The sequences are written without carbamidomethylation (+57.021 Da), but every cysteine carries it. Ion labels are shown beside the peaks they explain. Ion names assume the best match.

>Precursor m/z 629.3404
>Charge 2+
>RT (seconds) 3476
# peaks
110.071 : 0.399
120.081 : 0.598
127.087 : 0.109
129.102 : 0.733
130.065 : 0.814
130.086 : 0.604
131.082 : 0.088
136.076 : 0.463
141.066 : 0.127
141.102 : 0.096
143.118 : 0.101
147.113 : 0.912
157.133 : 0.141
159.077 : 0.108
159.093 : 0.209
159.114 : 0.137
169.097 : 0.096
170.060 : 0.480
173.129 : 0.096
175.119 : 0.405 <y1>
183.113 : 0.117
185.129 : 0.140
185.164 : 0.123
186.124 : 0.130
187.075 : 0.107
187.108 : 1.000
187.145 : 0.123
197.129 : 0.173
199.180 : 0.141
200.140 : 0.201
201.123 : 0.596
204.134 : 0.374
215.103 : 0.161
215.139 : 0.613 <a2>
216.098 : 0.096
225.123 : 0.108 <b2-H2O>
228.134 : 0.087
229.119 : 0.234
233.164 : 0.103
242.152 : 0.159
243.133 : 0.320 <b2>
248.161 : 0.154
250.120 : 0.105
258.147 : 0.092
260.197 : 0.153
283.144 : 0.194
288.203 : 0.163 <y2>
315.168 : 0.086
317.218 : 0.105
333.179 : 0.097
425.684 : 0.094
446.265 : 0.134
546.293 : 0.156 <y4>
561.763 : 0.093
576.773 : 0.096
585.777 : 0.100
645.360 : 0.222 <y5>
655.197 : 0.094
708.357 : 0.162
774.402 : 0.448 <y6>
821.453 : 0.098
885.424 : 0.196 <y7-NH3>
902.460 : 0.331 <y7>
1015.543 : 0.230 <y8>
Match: ELLQEVEELR
Posterior probability: 99%
Modifications: none
Precursor mass error: +4.0 ppm
Cleavages seen: 7 of 9
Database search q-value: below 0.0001
From protein: CAP-Gly domain containing linker protein 1 (CLIP1, A0A5F9CSU4)
Measured neutral mass: 1256.666 Da
Order not fixed by the main ion series: E1-L2

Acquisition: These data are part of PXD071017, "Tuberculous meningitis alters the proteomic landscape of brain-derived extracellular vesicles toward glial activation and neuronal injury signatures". Organism(s): Oryctolagus cuniculus. Brain tissue EVs isolated by differential centrifugation and size exclusion chromatography; SDS solubilization, trypsin/LysC digestion, C18 desalting; nanoLC-MS/MS on Orbitrap Exploris 240, 110 min gradient, label-free. Experimental condition: material: brain-derived extracellular vesicles. enzyme=trypsin. Acquired on Orbitrap Exploris 240.